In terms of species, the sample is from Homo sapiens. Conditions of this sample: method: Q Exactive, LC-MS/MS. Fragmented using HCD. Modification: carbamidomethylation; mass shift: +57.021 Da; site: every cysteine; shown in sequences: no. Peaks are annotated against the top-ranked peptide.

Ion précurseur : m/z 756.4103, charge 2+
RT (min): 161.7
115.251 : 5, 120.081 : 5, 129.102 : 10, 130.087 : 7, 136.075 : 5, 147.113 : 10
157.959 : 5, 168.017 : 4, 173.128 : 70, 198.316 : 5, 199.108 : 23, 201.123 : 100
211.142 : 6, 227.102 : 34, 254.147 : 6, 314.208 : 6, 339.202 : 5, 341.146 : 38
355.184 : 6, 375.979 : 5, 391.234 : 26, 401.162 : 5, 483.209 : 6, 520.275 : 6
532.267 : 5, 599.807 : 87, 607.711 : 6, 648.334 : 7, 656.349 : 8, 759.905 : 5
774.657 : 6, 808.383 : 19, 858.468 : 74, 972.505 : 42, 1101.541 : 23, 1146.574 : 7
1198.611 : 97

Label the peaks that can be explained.
120.081 imm F | 129.102 y1-H2O | 130.087 y1-NH3 | 147.113 y1 | 173.128 a2 | 199.108 int PE-CO | 201.123 b2 | 211.142 int LP | 227.102 int PE | 314.208 b3 | 339.202 int PLQ | 341.146 int PEN | 391.234 y3 | 520.275 y4 | 599.807 y10++ | 648.334 y5 | 656.349 y11++ | 858.468 y7 | 972.505 y8 | 1198.611 y10

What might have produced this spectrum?
1. SLLPENPLQEPFK, 0.99

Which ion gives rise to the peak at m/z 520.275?
Identity of m/z 520.275: y4 - the last 4 residues (EPFK), charge 1+.

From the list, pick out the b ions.
b2 and b3.

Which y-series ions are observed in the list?
y1, y3, y4, y5, y7, y8, y10 and y11.